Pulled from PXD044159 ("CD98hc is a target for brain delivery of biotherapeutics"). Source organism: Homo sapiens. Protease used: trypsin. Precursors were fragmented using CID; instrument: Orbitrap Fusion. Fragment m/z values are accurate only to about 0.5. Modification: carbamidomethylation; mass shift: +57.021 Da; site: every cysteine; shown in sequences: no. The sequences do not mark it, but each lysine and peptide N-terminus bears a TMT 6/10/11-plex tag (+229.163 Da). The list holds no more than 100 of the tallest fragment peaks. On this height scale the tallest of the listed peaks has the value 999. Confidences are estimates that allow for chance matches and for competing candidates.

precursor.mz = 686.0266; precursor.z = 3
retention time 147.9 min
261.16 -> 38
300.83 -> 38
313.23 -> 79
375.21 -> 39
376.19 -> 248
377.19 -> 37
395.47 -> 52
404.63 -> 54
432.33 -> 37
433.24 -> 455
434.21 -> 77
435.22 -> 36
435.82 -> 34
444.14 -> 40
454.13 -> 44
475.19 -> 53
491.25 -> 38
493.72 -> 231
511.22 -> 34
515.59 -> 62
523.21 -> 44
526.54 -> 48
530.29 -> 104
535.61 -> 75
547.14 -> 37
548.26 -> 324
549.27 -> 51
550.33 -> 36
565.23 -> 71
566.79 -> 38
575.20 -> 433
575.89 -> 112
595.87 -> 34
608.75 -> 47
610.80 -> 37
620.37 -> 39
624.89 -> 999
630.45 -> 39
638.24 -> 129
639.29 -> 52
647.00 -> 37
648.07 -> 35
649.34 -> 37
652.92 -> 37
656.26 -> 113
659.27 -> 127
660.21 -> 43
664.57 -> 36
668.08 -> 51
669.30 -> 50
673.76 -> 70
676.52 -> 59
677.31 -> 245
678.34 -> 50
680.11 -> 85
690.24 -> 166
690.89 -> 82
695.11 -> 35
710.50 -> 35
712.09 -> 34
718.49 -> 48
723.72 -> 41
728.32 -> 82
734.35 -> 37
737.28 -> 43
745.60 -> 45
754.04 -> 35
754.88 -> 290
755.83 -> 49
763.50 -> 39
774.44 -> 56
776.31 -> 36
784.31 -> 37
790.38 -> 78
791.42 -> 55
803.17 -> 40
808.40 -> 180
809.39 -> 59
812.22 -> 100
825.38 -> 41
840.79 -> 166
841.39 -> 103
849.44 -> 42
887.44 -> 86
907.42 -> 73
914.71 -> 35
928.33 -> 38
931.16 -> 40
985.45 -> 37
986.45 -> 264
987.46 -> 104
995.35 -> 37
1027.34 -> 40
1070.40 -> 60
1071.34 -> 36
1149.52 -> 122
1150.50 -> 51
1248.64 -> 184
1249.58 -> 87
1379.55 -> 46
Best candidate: EGDVGSLVYVMEDGK
Certainty: 99%
Other possibilities: none found
Modified residues: only the fixed ones
Chemical formula: C84[13C]8H148N18[15N]2O30S
Error: -1.0 ppm
Backbone bonds with an ion: 11 of 14
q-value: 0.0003
Protein match: cGMP-dependent protein kinase 1 (PRKG1, Q13976)
Taxon: Homo sapiens
Neutral mass: 2055.058 Da
Assigned peaks:
  376.19 y_1
  377.19 y_1 isotope
  433.24 y_2
  434.21 y_2 isotope
  444.14 b_7++
  493.72 b_8++
  530.29 y_3-H2O
  548.26 y_3
  549.27 y_3 isotope
  575.20 b_9++
  624.89 b_10++
  659.27 y_4-H2O or a_5
  677.31 y_4
  678.34 y_4 isotope
  680.11 precursor-H2O+++
  690.24 b_11++
  763.50 y_12++
  774.44 b_6
  790.38 y_5-H2O
  808.40 y_5
  809.39 y_5 isotope
  841.39 b_14++
  849.44 y_14++
  887.44 b_7
  907.42 y_6
  986.45 b_8
  987.46 b_8 isotope
  1070.40 y_7
  1071.34 y_7 isotope
  1149.52 b_9
  1150.50 b_9 isotope
  1248.64 b_10
  1249.58 b_10 isotope
  1379.55 b_11